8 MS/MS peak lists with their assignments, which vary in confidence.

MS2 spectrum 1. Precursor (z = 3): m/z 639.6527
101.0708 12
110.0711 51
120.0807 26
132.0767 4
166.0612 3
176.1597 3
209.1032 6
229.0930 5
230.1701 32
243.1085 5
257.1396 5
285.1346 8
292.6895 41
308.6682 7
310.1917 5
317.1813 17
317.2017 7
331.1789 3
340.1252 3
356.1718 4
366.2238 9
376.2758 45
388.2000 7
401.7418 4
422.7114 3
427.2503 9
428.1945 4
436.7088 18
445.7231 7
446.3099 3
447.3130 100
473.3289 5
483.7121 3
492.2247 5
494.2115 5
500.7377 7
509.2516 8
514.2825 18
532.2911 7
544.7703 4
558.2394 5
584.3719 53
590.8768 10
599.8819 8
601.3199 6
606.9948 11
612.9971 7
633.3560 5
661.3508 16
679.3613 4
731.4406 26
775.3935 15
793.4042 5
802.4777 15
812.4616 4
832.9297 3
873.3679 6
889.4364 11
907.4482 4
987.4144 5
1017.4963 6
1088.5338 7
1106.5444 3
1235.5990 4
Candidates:
1. (tmt)-SQS(ph)FNNQAFHAK(tmt)	0.85
2. (tmt)-S(ph)QSFNNQAFHAK(tmt)	0.15
The fragments leave the site open.
Annotated peaks under the best match: 101.0708 = imm. Q | 110.0711 = imm. H | 120.0807 = imm. F | 209.1032 = int. HA | 229.0930 = int. NN | 230.1701 = tag ion | 243.1085 = int. NQ | 257.1396 = int. FH-CO | 285.1346 = int. FH | 292.6895 = y3²⁺ | 317.2017 = b1 | 356.1718 = int. AFH | 366.2238 = y4²⁺ | 376.2758 = y1 | 401.7418 = y5²⁺ | 427.2503 = b2-H2O | 447.3130 = y2 | 514.2825 = b3-H3PO4 | 584.3719 = y3 | 606.9948 = prec-H3PO4³⁺ | 661.3508 = b4-H3PO4 | 731.4406 = y4 | 775.3935 = b5-H3PO4 | 802.4777 = y5 | 873.3679 = b5 | 889.4364 = b6-H3PO4 | 987.4144 = b6 | 1017.4963 = b7-H3PO4 | 1088.5338 = b8-H3PO4 | 1235.5990 = b9-H3PO4

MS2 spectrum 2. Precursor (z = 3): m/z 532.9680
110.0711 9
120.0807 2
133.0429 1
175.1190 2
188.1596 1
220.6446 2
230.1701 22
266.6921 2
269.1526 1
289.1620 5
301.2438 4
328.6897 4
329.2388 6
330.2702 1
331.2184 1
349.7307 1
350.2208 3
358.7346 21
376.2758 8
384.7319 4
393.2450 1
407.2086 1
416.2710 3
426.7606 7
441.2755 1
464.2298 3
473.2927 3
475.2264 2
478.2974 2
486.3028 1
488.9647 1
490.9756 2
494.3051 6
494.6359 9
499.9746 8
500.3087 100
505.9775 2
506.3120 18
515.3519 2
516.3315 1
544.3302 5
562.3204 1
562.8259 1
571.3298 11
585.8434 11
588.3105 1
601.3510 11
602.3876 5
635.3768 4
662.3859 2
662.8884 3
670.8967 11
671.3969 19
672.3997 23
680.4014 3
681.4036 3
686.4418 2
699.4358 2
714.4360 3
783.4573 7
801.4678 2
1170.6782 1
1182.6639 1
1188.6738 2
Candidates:
1. (tmt)-VSGAGLS(ph)PSRK(tmt)	0.98
Annotated peaks: 230.1701 = tag ion | 266.6921 = y2²⁺ | 301.2438 = a1 | 329.2388 = b1 | 349.7307 = y4-H2O²⁺ | 350.2208 = y4-NH3²⁺ | 358.7346 = y4²⁺ | 376.2758 = y1 | 393.2450 = y5-H3PO4²⁺ | 416.2710 = b2 | 473.2927 = b3 | 478.2974 = y7-H3PO4²⁺ | 500.3087 = prec-H3PO4³⁺ | 515.3519 = y2-NH3 | 516.3315 = a4 | 544.3302 = b4 | 562.3204 = b10-H3PO4²⁺ | 562.8259 = b10-H3PO4²⁺ isotope | 585.8434 = y10-H3PO4²⁺ | 601.3510 = b5 | 602.3876 = y3-NH3 | 686.4418 = a6 | 699.4358 = y4-NH3 | 714.4360 = b6 | 783.4573 = b7-H3PO4 | 1170.6782 = y10-H3PO4

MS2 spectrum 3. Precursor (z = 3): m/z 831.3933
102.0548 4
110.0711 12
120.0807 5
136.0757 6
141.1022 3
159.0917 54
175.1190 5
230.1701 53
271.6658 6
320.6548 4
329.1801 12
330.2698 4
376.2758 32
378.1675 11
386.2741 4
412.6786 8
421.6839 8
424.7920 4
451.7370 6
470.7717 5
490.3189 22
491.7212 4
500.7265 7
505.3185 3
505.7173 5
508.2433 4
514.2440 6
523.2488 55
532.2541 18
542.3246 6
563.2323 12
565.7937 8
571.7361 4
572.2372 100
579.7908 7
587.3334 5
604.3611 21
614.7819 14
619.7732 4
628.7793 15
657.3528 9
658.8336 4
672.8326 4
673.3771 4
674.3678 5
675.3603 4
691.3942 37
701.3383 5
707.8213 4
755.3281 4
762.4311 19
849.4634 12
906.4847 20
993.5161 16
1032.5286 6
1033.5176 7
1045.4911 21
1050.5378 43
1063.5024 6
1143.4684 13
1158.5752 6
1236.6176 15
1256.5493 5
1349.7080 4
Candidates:
1. (tmt)-RS(ph)SDSWDIWGSGSASNNK(tmt)	0.55
2. (tmt)-RSS(ph)DSWDIWGSGSASNNK(tmt)	0.40
The fragments leave the site open.
Annotated peaks under the best match: 159.0917 = imm. W | 230.1701 = tag ion | 271.6658 = b3-H3PO4²⁺ | 320.6548 = b3²⁺ | 329.1801 = b4-H3PO4²⁺ | 376.2758 = y1 | 378.1675 = b4²⁺ | 386.2741 = b1 | 412.6786 = b5-H2O²⁺ | 421.6839 = b5²⁺ | 490.3189 = y2 | 505.7173 = b6-H2O²⁺ | 523.2488 = b7-H3PO4²⁺ | 542.3246 = b3-H3PO4 | 563.2323 = b7-H2O²⁺ | 572.2372 = b7²⁺ | 579.7908 = b8-H3PO4²⁺ | 587.3334 = y3-NH3 | 604.3611 = y3 | 619.7732 = b8-H2O²⁺ | 628.7793 = b8²⁺ | 657.3528 = b4-H3PO4 | 672.8326 = b9-H3PO4²⁺ | 673.3771 = y4-H2O | 674.3678 = y4-NH3 | 675.3603 = y11²⁺ | 691.3942 = y4 | 701.3383 = b10-H3PO4²⁺ | 755.3281 = b4 | 762.4311 = y5 | 849.4634 = y6 | 906.4847 = y7 | 993.5161 = y8 | 1032.5286 = y9-H2O | 1033.5176 = y9-NH3 | 1045.4911 = b7-H3PO4 | 1050.5378 = y9 | 1143.4684 = b7 | 1158.5752 = b8-H3PO4 | 1236.6176 = y10 | 1256.5493 = b8 | 1349.7080 = y11

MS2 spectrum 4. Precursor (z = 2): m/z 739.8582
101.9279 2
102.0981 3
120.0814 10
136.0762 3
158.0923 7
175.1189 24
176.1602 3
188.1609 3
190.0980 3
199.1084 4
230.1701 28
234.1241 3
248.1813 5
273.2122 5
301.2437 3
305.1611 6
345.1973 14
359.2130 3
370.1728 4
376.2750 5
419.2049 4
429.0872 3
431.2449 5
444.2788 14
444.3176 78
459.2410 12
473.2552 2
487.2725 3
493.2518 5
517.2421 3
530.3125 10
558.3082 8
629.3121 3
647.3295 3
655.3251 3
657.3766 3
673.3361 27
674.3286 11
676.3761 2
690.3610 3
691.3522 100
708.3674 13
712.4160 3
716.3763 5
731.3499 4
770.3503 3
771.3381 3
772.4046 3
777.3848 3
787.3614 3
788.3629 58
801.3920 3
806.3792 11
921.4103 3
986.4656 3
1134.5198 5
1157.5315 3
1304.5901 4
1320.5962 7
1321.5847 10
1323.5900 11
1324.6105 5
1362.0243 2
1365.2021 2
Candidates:
1. (tmt)-DNVDDPTGNFR	0.99
Annotated peaks: 120.0814 = imm. F | 158.0923 = y1-NH3 | 175.1189 = y1 | 199.1084 = int. PT | 230.1701 = tag ion | 305.1611 = y2-NH3 | 345.1973 = b1 | 370.1728 = int. PTGN | 419.2049 = y3-NH3 | 431.2449 = a2 | 459.2410 = b2 | 493.2518 = y4 | 517.2421 = int. PTGNF | 530.3125 = a3 | 558.3082 = b3 | 655.3251 = b4-H2O | 673.3361 = b4 | 674.3286 = y6-NH3 | 691.3522 = y6 | 731.3499 = prec-NH3²⁺ | 770.3503 = b5-H2O | 771.3381 = b5-NH3 | 788.3629 = b5 | 806.3792 = y7 | 921.4103 = y8 | 986.4656 = b7 | 1134.5198 = y10 | 1157.5315 = b9 | 1304.5901 = b10

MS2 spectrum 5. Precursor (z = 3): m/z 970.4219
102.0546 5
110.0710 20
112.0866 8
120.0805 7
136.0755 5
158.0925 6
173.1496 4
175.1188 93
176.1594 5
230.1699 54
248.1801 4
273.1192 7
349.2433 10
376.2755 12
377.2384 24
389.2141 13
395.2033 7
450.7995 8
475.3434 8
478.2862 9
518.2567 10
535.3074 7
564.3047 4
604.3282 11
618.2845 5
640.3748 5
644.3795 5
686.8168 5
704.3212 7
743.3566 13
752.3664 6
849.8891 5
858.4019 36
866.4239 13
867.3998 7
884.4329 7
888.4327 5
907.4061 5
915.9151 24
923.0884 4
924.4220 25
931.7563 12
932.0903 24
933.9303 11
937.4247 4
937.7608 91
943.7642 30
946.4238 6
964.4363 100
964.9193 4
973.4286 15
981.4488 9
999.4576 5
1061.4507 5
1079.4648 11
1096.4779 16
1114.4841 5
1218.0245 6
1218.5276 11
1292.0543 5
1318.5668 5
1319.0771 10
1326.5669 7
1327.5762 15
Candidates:
1. (tmt)-FTGS(ph)FDDDTELHRDPYGEEVDR	0.99
Annotated peaks: 102.0546 = imm. E | 110.0710 = imm. H | 112.0866 = imm. R-NH3 | 120.0805 = imm. F | 136.0755 = imm. Y | 158.0925 = y1-NH3 | 175.1188 = y1 | 230.1699 = tag ion | 273.1192 = y2-NH3 | 349.2433 = a1 | 377.2384 = b1 | 389.2141 = y3 | 478.2862 = b2 | 518.2567 = y4 | 535.3074 = b3 | 604.3282 = b4-H3PO4 | 618.2845 = y10²⁺ | 686.8168 = y11²⁺ | 704.3212 = y6 | 743.3566 = y12²⁺ | 849.8891 = y14-NH3²⁺ | 858.4019 = y14²⁺ | 866.4239 = b6-H3PO4 | 907.4061 = y15-NH3²⁺ | 924.4220 = b14-H3PO4²⁺ | 937.7608 = prec-H3PO4³⁺ | 946.4238 = y8-H2O | 964.4363 = y8 | 964.9193 = y16-NH3²⁺ | 981.4488 = b7-H3PO4 | 1061.4507 = y9-H2O | 1079.4648 = y9 | 1096.4779 = b8-H3PO4 | 1218.0245 = y21-H3PO4²⁺ | 1218.5276 = y10-NH3 | 1319.0771 = b21-H3PO4²⁺ | 1326.5669 = b10-H3PO4

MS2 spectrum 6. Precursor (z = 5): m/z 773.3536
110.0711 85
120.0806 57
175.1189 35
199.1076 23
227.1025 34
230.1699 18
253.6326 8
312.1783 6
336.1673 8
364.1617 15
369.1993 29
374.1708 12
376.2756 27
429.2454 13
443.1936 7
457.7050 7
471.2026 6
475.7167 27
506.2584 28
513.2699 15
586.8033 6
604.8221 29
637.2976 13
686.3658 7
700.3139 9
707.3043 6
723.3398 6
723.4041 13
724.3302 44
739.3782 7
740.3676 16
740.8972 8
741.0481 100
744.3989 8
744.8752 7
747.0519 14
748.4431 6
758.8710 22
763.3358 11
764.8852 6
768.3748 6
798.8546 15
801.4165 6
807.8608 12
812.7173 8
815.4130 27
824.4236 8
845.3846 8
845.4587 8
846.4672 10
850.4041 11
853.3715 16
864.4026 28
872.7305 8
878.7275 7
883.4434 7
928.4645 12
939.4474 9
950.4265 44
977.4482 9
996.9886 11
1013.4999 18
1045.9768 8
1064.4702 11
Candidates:
1. (tmt)-NNLDRNS(ph)FEGSAIPEHPEFSTFNPESMHGHR	0.98
Annotated peaks: 110.0711 = imm. H | 120.0806 = imm. F | 175.1189 = y1 | 199.1076 = int. PE-CO | 227.1025 = int. PE | 230.1699 = tag ion | 253.6326 = y4²⁺ | 312.1783 = y2 | 364.1617 = int. PEH | 369.1993 = y3 | 374.1708 = int. PEF | 475.7167 = y8²⁺ | 506.2584 = y4 | 513.2699 = b7-H3PO4²⁺ | 586.8033 = b8-H3PO4²⁺ | 637.2976 = y5 | 686.3658 = b4 | 700.3139 = b9²⁺ | 707.3043 = y6-NH3 | 724.3302 = y6 | 758.8710 = b12-H3PO4²⁺ | 763.3358 = b11-H2O²⁺ | 798.8546 = b12-H2O²⁺ | 807.8608 = b12²⁺ | 815.4130 = b13-H3PO4²⁺ | 853.3715 = y7 | 864.4026 = b13²⁺ | 928.4645 = b15-H3PO4²⁺ | 950.4265 = y8 | 977.4482 = b15²⁺ | 996.9886 = b16-H3PO4²⁺ | 1045.9768 = b16²⁺ | 1064.4702 = y9

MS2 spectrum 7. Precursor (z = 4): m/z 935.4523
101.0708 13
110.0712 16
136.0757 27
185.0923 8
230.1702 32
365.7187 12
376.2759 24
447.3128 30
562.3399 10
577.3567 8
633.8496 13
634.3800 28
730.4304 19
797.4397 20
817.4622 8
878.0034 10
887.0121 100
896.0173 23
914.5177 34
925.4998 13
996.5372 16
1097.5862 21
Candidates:
1. (tmt)-AYLGYQATPSGSSGSLSTSSSSS(ph)PPGTPSPADAK(tmt)	0.25
2. (tmt)-AYLGYQATPS(ph)GSSGSLSTSSSSSPPGTPSPADAK(tmt)	0.05
3. (tmt)-AYLGYQATPSGS(ph)SGSLSTSSSSSPPGTPSPADAK(tmt)	0.05
4. (tmt)-AYLGYQATPSGSSGS(ph)LSTSSSSSPPGTPSPADAK(tmt)	0.05
The fragments leave the site open.
Annotated peaks under the best match: 101.0708 = imm. Q | 136.0757 = imm. Y | 185.0923 = int. PS | 230.1702 = tag ion | 365.7187 = y5²⁺ | 376.2759 = y1 | 447.3128 = y2 | 562.3399 = y3 | 577.3567 = b3 | 633.8496 = y11²⁺ | 634.3800 = b4 | 730.4304 = y5 | 797.4397 = b5 | 817.4622 = y6 | 914.5177 = y7 | 925.4998 = b6 | 996.5372 = b7 | 1097.5862 = b8

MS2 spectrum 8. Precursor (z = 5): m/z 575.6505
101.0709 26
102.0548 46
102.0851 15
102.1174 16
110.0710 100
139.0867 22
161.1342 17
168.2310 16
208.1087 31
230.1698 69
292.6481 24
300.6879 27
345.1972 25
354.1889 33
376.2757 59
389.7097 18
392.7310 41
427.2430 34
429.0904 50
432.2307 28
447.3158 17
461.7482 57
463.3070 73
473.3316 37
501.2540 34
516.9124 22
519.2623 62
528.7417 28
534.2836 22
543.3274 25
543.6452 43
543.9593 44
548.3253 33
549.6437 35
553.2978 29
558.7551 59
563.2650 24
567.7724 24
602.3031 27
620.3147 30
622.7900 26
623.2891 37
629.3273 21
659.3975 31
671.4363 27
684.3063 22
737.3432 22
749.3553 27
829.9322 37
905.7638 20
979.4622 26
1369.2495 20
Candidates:
1. (tmt)-DSSTETEHQPSS(ph)PGSSS(ph)PSHSK(tmt)	0.55
2. (tmt)-DSSTETEHQPS(ph)SPGSSS(ph)PSHSK(tmt)	0.15
3. (tmt)-DSSTETEHQPSSPGSS(ph)S(ph)PSHSK(tmt)	0.10
4. (tmt)-DSSTETEHQPSSPGS(ph)SS(ph)PSHSK(tmt)	0.05
The fragments leave the site open.
Annotated peaks under the best match: 101.0709 = imm. Q | 102.0548 = imm. E | 110.0710 = imm. H | 230.1698 = tag ion | 300.6879 = y3²⁺ | 345.1972 = b1 | 376.2757 = y1 | 392.7310 = y5²⁺ | 427.2430 = y6-H3PO4²⁺ | 432.2307 = b2 | 463.3070 = y2 | 501.2540 = b3-H2O | 519.2623 = b3 | 558.7551 = b8²⁺ | 563.2650 = y8²⁺ | 602.3031 = b4-H2O | 620.3147 = b4 | 622.7900 = b9²⁺ | 623.2891 = b9²⁺ isotope | 749.3553 = b5

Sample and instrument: The origin of the sample is Rattus norvegicus. Digestion of the proteins employed trypsin. MS used: LTQ Orbitrap Elite.